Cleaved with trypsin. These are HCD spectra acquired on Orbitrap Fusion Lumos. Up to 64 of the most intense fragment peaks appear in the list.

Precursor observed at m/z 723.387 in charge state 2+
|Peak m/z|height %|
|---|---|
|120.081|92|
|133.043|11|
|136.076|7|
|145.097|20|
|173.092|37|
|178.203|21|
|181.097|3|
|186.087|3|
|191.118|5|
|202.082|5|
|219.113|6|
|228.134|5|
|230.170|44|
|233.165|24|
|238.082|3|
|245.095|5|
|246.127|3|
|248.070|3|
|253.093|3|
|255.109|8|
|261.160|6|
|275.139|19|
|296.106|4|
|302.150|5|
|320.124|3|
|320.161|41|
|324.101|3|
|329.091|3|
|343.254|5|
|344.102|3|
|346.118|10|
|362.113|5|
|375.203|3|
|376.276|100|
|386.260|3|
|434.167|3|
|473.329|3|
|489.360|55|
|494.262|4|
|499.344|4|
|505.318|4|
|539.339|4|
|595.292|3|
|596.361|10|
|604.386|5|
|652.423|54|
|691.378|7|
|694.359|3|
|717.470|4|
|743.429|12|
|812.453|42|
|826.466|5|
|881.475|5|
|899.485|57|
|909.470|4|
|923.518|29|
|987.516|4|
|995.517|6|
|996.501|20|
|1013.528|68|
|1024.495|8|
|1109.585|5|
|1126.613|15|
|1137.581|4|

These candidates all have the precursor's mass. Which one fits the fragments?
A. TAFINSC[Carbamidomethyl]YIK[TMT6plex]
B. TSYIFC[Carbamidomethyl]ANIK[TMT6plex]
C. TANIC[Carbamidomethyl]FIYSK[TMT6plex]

Answer: A
Number of matched b and y ions: 9 for A, 2 for B and 2 for C.

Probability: 0.99
What each peak is:
120.081: F immonium
133.043: C(cam) immonium
136.076: Y immonium
145.097: a2
173.092: b2
191.118: internal AF-CO
202.082: internal NS
219.113: internal AF
228.134: internal IN
230.170: intact tag
233.165: internal FI-CO
248.070: internal SC[Carbamidomethyl]
261.160: internal FI
296.106: internal C[Carbamidomethyl]Y-CO
302.150: b3-H2O
320.161: b3
324.101: internal C[Carbamidomethyl]Y
344.102: internal NSC[Carbamidomethyl]-H2O
362.113: internal NSC[Carbamidomethyl]
375.203: internal FIN
376.276: y1
489.360: y2
652.423: y3
812.453: y4
881.475: y5-H2O
899.485: y5
995.517: y6-H2O
996.501: y6-NH3
1013.528: y6
1109.585: y7-NH3
1126.613: y7